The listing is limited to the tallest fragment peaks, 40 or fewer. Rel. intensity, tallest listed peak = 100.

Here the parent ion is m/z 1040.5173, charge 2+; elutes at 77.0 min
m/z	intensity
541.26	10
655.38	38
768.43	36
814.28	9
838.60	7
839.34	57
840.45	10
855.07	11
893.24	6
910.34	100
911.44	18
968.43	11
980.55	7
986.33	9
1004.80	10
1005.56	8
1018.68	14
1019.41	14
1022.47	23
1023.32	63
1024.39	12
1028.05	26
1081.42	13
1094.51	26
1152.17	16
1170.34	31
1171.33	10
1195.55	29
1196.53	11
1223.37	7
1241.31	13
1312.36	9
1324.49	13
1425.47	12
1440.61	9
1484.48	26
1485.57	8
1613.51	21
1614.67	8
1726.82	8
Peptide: APGQLEC(+57.02)ETAIAALNSC(+57.02)LR(+6.02)
How sure: 0.99
Modified residues: carbamidomethylation on C7, carbamidomethylation on C17 and a heavy SILAC label on R19
Elemental formula: C79[13C]6H144N26O30S2
Matched intensity: 78%
Cleavages seen: 13 of 18
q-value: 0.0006
Source protein: Talin-1 (Tln1, P26039)
Location: 1655-1673
Protein's organism: Mus musculus
Order not fixed by the main ion series: P2-Q4, S16-R19
Peak labels:
910.34 → y8
1023.32 → y9
839.34 → y7
655.38 → y5
768.43 → y6
1170.34 → b11
1195.55 → y11
1094.51 → y10
1484.48 → y13
1613.51 → y14
911.44 → y8 M+1
1241.31 → b12
1324.49 → y12
1024.39 → y9 M+1
1425.47 → b14
1196.53 → y11 M+1
1171.33 → b11 M+1
1004.80 → y18^2+
541.26 → y4
840.45 → y7 M+1
1312.36 → b13
986.33 → b9
1726.82 → y15
1614.67 → y14 M+1
1485.57 → y13 M+1
1223.37 → b12-H2O
893.24 → y8-NH3

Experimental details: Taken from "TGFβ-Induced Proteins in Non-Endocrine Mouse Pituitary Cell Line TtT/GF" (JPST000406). The analysed material came from Mus musculus. The protein sample was treated with trypsin for digestion. The mass spectrometer was LTQ Orbitrap. Fragment m/z values are accurate only to about 0.5.